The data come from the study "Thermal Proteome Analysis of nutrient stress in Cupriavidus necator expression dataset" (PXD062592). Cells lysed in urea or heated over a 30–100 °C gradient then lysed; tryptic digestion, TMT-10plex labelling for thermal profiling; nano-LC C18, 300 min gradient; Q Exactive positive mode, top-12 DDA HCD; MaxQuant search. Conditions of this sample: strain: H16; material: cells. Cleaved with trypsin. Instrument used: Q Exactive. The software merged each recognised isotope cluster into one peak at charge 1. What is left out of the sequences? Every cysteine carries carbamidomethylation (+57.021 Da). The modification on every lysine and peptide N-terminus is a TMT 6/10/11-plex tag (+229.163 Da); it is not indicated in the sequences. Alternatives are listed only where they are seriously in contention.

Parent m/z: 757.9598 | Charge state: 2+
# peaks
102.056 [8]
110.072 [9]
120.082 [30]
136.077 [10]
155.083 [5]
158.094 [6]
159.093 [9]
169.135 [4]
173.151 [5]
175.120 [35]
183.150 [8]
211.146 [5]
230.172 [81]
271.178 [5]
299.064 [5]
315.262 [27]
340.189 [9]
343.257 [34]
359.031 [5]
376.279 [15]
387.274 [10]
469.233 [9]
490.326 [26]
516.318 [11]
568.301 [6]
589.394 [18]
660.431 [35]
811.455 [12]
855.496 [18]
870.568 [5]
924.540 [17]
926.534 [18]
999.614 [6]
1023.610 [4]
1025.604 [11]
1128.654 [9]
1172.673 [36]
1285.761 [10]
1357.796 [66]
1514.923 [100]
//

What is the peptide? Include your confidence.
  IFVAPIEQ[Deamidated]VIR: confident, 99%

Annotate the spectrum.
102.06  immonium E
120.08  immonium F
158.09  y1-NH3
175.12  y1
183.15  PI-CO internal
211.15  PI internal
230.17  tag ion
271.18  y2-NH3
315.26  a1
340.19  PIE internal
343.26  b1
387.27  y3
469.23  PIEQ[Deamidated] internal
490.33  b2
516.32  y4
568.30  PIEQ[Deamidated]V internal
589.39  b3
660.43  b4
855.50  y7
870.57  b6
926.53  y8
999.61  b7
1025.60  y9
1128.65  b8
1172.67  y10
1514.92  precursor

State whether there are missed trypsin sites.
None.

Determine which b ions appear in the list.
b1, b2, b3, b4, b6, b7 and b8.

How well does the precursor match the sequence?
m/z (calc) = 757.9608; error = -1.4 ppm.

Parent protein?
Nitrogen regulatory protein PII (glnK, Q0KEV0), residues 91 to 101.